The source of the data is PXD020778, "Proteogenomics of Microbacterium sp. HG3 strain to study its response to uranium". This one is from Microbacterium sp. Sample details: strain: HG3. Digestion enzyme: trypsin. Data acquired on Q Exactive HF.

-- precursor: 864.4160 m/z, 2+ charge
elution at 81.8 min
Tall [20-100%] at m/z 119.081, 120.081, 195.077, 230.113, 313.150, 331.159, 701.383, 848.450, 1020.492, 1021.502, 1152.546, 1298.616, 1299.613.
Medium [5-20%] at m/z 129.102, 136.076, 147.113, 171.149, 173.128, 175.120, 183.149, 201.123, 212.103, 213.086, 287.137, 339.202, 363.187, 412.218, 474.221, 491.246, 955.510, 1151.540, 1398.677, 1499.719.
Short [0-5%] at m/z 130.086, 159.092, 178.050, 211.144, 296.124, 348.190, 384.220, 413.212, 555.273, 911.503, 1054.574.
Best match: TQTVFMGDFPLQTDK
Posterior probability: 0.99
Molecular formula: C77H118N18O25S
Theoretical neutral mass: 1726.8236 Da
Precursor error: -3.6 ppm
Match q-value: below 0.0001
Measured neutral mass: 1726.817 Da
Stretches of unproven order: T1-Q2, G7-D8, P10-L11, T13-D14
What each peak is:
* 147.113 = y(1)
* 363.187 = y(3)
* 491.246 = y(4)
* 701.383 = y(6)
* 848.450 = y(7)
* 1020.492 = y(9)
* 1151.540 = y(10)
* 1298.616 = y(11)
* 230.113 = b(2)
* 331.159 = b(3)
* 129.102 = y(1)-H2O
* 130.086 = y(1)-NH3
* 474.221 = y(4)-NH3
* 212.103 = b(2)-H2O
* 213.086 = b(2)-NH3
* 313.150 = b(3)-H2O
* 412.218 = b(4)-H2O
* 173.128 = int TV-CO
* 183.149 = int PL-CO
* 201.123 = int TV
* 211.144 = int PL
* 339.202 = int PLQ
* 348.190 = int TVF
* 555.273 = int PLQTD
* 120.081 = Imm-F